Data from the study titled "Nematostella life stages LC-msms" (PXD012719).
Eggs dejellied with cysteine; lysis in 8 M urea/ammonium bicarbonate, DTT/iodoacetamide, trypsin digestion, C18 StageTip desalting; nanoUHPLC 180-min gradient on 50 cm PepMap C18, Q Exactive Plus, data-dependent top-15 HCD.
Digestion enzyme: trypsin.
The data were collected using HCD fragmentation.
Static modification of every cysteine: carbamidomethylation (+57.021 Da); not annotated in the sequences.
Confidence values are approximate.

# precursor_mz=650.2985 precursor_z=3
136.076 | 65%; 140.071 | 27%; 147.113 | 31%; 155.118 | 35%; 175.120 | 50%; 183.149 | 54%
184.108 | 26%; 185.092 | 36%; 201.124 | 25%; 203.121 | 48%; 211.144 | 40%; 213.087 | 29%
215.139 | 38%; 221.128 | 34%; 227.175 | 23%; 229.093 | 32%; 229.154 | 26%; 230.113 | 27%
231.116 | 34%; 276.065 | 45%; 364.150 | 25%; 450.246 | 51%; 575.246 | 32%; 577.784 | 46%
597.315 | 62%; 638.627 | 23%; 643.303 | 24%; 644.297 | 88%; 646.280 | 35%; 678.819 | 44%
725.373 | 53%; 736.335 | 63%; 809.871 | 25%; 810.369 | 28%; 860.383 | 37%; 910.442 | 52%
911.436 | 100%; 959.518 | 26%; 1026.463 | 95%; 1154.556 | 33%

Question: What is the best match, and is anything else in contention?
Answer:
1) QTTFDAMKDGEQFFQR (very strong, 99%)

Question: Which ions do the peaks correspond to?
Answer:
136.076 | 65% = ?; 140.071 | 27% = ?; 147.113 | 31% = ?; 155.118 | 35% = ?; 175.120 | 50% = y(1)+; 183.149 | 54% = ?
184.108 | 26% = ?; 185.092 | 36% = ?; 201.124 | 25% = ?; 203.121 | 48% = ?; 211.144 | 40% = ?; 213.087 | 29% = b(2)-NH3+
215.139 | 38% = ?; 221.128 | 34% = ?; 227.175 | 23% = ?; 229.093 | 32% = ?; 229.154 | 26% = ?; 230.113 | 27% = b(2)+
231.116 | 34% = ?; 276.065 | 45% = ?; 364.150 | 25% = internal TFD; 450.246 | 51% = y(3)+; 575.246 | 32% = b(5)-H2O+; 577.784 | 46% = y(9)++
597.315 | 62% = y(4)+; 638.627 | 23% = ?; 643.303 | 24% = y(10)++; 644.297 | 88% = prec-H2O+++; 646.280 | 35% = b(6)-H2O+; 678.819 | 44% = y(11)++
725.373 | 53% = y(5)+; 736.335 | 63% = y(12)++; 809.871 | 25% = y(13)++; 810.369 | 28% = y(13)++ M+1; 860.383 | 37% = ?; 910.442 | 52% = ?
911.436 | 100% = y(7)+; 959.518 | 26% = ?; 1026.463 | 95% = y(8)+; 1154.556 | 33% = y(9)+